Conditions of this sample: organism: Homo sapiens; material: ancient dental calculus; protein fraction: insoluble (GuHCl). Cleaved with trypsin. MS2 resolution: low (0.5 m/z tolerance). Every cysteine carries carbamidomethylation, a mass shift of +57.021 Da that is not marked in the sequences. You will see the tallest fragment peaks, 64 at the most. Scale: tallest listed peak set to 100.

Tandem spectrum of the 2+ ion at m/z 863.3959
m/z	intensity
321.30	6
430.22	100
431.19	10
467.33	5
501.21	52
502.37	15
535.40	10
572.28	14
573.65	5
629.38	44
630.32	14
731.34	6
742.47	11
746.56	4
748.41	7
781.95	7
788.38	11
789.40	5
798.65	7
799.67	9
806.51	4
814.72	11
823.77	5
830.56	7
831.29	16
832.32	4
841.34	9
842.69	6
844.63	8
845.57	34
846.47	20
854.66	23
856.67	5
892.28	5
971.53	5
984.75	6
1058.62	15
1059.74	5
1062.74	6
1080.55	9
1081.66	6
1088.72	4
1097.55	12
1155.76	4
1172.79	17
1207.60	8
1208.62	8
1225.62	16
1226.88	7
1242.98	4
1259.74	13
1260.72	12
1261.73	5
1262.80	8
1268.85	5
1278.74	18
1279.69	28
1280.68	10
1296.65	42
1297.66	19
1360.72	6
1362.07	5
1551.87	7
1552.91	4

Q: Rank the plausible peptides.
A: YAMTSNSDNLGAAPSAR, near certain, 99%

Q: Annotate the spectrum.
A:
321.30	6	unknown
430.22	100	y4
431.19	10	y4 M+1
467.33	5	b4
501.21	52	y5
502.37	15	y5 M+1
535.40	10	unknown
572.28	14	y6
573.65	5	unknown
629.38	44	y7
630.32	14	y7 M+1
731.34	6	unknown
742.47	11	y8
746.56	4	y15^2
748.41	7	unknown
781.95	7	y16^2
788.38	11	unknown
789.40	5	unknown
798.65	7	unknown
799.67	9	unknown
806.51	4	unknown
814.72	11	unknown
823.77	5	unknown
830.56	7	unknown
831.29	16	unknown
832.32	4	unknown
841.34	9	unknown
842.69	6	unknown
844.63	8	unknown
845.57	34	unknown
846.47	20	unknown
854.66	23	p-H2O^2
856.67	5	y9
892.28	5	unknown
971.53	5	y10
984.75	6	unknown
1058.62	15	y11
1059.74	5	y11 M+1
1062.74	6	unknown
1080.55	9	b10-NH3
1081.66	6	b10-NH3 M+1
1088.72	4	unknown
1097.55	12	b10
1155.76	4	y12-NH3
1172.79	17	y12
1207.60	8	b12-H2O
1208.62	8	b12-NH3
1225.62	16	b12
1226.88	7	unknown
1242.98	4	unknown
1259.74	13	y13
1260.72	12	y13 M+1
1261.73	5	unknown
1262.80	8	unknown
1268.85	5	unknown
1278.74	18	b13-H2O
1279.69	28	b13-NH3
1280.68	10	b13-NH3 M+1
1296.65	42	b13
1297.66	19	b13 M+1
1360.72	6	y14
1362.07	5	unknown
1551.87	7	b16
1552.91	4	b16 M+1

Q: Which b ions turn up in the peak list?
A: b4, b10, b12, b13 and b16.

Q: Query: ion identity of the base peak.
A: Peak m/z 430.22 -> y4: the last 4 residues (PSAR), charge 1+.